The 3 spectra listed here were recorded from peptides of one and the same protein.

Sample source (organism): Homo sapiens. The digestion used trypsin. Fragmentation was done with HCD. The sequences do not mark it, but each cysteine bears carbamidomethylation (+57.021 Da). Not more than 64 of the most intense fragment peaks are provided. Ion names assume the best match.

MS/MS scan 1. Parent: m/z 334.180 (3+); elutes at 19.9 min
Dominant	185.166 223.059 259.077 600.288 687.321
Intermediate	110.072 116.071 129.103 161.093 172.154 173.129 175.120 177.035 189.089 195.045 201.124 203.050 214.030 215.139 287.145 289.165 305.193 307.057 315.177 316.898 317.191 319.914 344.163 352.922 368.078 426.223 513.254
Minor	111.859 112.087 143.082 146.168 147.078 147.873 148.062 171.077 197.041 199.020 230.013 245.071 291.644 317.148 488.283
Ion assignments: y1 175.120 | y2 289.165 | y3 426.223 | y4 513.254 | y5 600.288 | y6 687.321 | y6(2+) 344.163 | y5-18(2+) 291.644 | a2 185.166 | Imm-H 110.072 | Imm-R-17 112.087
Suggested sequence: LVTSSSHNR (0.99)

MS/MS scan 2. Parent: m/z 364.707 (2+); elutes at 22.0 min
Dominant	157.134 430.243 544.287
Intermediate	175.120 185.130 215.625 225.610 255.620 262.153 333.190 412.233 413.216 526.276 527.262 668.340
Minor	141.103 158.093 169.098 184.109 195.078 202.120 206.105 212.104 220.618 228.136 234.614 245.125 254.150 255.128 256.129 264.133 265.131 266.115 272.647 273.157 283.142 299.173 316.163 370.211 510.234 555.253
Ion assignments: y1 175.120 | y2 262.153 | y3 333.190 | y4 430.243 | y4(2+) 215.625 | y5 544.287 | y5(2+) 272.647 | b2 185.130 | b3 299.173 | y1-17 158.093 | y2-17 245.125 | y3-17 316.163 | y4-18 412.233 | y4-17 413.216 | y5-18 526.276 | y5-17 527.262 | y5-17(2+) 264.133 | a2 157.134 | internal PA-28 141.103 | internal PA 169.098 | internal NP-28 184.109 | internal NP 212.104 | internal LN 228.136 | internal PAS 256.129 | internal NPA 283.142
Suggested sequence: ALNPASR (0.99)

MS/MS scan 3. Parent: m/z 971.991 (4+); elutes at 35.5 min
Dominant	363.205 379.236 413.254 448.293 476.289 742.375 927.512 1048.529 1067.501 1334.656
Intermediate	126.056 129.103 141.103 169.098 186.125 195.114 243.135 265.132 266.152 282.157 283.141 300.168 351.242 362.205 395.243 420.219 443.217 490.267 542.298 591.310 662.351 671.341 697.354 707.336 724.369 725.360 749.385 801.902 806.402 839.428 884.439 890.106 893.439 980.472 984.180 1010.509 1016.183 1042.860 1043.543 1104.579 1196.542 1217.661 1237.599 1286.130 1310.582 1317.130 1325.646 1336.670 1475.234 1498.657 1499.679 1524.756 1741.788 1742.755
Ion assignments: y3 362.205 | y4 490.267 | y5 591.310 | y6 662.351 | y7 749.385 | y8 806.402 | y9 893.439 | y10 980.472 | y11 1067.501 | y12 1196.542 | y13 1310.582 | y15 1498.657 | y17 1741.788 | y24(2+) 1237.599 | y25(2+) 1286.130 | y26(2+) 1334.656 | y26(3+) 890.106 | y29(2+) 1475.234 | y30(3+) 1016.183 | y31(3+) 1048.529 | b3 300.168 | b4 413.254 | b5 542.298 | b6 671.341 | b7 742.375 | b8 839.428 | b8(2+) 420.219 | b11 1104.579 | b12 1217.661 | y1-18 129.103 | y26-18(2+) 1325.646 | b3-18 282.157 | b3-17 283.141 | b4-18 395.243 | b7-18 724.369 | b7-17 725.360 | internal AP-28 141.103 | internal AP 169.098 | internal GK 186.125 | internal PP 195.114 | internal LE 243.135 | internal APP 266.152 | internal APPP 363.205 | internal PPAL 379.236 | internal LEEA 443.217 | internal PPPAL 476.289
Suggested sequence: NGKLEEAPPPALPPPPRPVADKDTSNESSSGSATQNTK (0.99)

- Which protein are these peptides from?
  Muscarinic acetylcholine receptor M4 (CHRM4, P08173).

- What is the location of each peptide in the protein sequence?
  LVTSSSHNR (18-26), NGKLEEAPPPALPPPPRPVADKDTSNESSSGSATQNTK (269-306), ALNPASR (332-338).

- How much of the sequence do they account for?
  Coverage: 54 of 479 residues, 11%.